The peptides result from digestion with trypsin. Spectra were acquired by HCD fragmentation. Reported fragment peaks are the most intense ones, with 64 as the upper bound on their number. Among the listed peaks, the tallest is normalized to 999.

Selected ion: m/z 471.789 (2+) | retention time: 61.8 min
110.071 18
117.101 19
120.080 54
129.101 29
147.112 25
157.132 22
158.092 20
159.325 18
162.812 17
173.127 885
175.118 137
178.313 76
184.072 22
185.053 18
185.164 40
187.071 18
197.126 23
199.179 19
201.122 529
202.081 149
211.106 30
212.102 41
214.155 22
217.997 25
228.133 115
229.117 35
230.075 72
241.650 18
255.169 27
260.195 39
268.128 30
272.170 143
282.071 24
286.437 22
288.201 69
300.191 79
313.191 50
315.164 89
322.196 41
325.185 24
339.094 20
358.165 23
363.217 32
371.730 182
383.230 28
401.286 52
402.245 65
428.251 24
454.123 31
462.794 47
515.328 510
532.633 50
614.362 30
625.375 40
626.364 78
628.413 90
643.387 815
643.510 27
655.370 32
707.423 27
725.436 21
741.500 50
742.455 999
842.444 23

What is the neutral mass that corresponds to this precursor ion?
Result 941.563 Da; calc: (m/z − 1.00728) × 2.

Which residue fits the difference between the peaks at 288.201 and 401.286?
The spacing comes out at 113.085. That corresponds to leucine or isoleucine (L/I), residue mass 113.084.

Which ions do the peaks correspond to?
y1 (175.118), y2 (288.201), y3 (401.286), y4 (515.328), y5 (643.387), y5^2 (322.196), y6 (742.455), y6^2 (371.730), b2 (201.122), b3 (300.191), b4 (428.251), b6 (655.370), y1-NH3 (158.092), y5-NH3 (626.364), y6-NH3 (725.436), y6-NH3^2 (363.217), a2 (173.127), internal-VQ (228.133)

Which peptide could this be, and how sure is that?
SLVQNLLR, confident, 99%